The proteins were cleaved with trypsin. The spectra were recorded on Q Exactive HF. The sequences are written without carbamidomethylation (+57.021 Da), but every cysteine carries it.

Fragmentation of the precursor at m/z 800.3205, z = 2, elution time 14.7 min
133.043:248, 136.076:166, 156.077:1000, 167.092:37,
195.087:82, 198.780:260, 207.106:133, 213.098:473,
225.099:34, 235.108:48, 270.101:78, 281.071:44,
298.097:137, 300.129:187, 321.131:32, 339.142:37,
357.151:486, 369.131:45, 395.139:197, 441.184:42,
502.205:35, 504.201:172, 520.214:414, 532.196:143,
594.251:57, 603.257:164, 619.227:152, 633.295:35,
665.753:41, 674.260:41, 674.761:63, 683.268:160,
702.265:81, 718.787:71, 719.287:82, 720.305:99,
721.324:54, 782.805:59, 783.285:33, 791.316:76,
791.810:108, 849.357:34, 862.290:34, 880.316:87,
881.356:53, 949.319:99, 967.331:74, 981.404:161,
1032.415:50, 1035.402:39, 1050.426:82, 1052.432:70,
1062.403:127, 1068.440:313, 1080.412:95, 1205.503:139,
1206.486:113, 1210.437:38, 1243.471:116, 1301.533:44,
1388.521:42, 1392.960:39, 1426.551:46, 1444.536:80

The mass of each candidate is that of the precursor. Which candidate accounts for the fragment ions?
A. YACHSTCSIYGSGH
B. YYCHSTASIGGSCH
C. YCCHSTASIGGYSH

The answer is YACHSTCSIYGSGH, option A. Ion types: b and y; matched: 21 for A, 3 for B and 8 for C.

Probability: 99%
Fragment assignments: immonium C(cam) at 133.04, immonium Y at 136.08, y1 at 156.08, y2-H2O at 195.09, y2 at 213.10, internal HS at 225.10, b2 at 235.11, internal CH-CO at 270.10, internal CH at 298.10, y3 at 300.13, y4-H2O at 339.14, y4 at 357.15, internal ACH at 369.13, b3 at 395.14, y5-H2O at 502.21, a4 at 504.20, y5 at 520.21, b4 at 532.20, y11-H2O 2+ at 594.25, y11 2+ at 603.26, b5 at 619.23, y6 at 633.30, y12-H2O 2+ at 674.26, y12-H2O 2+ 13C at 674.76, y12 2+ at 683.27, b6-H2O at 702.27, y13 2+ at 718.79, y13 2+ 13C at 719.29, parent-H2O 2+ at 791.32, parent-NH3 2+ at 791.81, b7-H2O at 862.29, b7 at 880.32, b8-H2O at 949.32, b8 at 967.33, y9 at 981.40, y10-H2O at 1050.43, a9 at 1052.43, b9-H2O at 1062.40, y10 at 1068.44, b9 at 1080.41, y11 at 1205.50, b10 at 1243.47, b13-H2O at 1426.55, b13 at 1444.54